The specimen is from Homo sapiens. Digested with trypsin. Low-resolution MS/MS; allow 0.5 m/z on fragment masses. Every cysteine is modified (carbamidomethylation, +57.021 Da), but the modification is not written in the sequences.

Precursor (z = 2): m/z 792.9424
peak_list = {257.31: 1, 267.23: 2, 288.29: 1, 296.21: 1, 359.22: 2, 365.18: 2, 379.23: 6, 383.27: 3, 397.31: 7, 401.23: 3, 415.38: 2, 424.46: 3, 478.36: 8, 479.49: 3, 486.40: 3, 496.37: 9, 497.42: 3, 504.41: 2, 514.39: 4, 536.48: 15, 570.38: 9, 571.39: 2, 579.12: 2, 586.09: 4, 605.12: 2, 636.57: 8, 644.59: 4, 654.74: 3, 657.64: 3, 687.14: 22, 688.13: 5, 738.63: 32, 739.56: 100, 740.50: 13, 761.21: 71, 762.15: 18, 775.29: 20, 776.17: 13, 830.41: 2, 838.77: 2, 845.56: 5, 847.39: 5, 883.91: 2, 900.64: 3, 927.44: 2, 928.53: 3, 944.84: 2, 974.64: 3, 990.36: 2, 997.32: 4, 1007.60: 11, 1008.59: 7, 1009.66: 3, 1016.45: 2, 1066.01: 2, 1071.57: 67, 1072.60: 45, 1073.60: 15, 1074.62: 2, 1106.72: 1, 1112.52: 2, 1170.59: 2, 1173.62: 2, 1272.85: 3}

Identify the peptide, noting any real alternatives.
VLTTVPEM(+15.99)KPQGLR [99%]

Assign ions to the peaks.
1071.57 = y9+, 1072.60 = y9+ 13C, 687.14 = y12++, 536.48 = y9++, 740.50 = b7+, 570.38 = y5+, 496.37 = b5-H2O+, 636.57 = y11++, 397.31 = b4-H2O+, 845.56 = y7+, 514.39 = b5+, 586.09 = y10++, 486.40 = a5+, 974.64 = y8+, 497.42 = b5-H2O+ 13C, 415.38 = b4+, 1170.59 = y10+, 571.39 = y5+ 13C, 296.21 = b3-H2O+, 288.29 = y2+

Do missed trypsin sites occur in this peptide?
Zero.

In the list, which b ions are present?
b4, b5 and b7.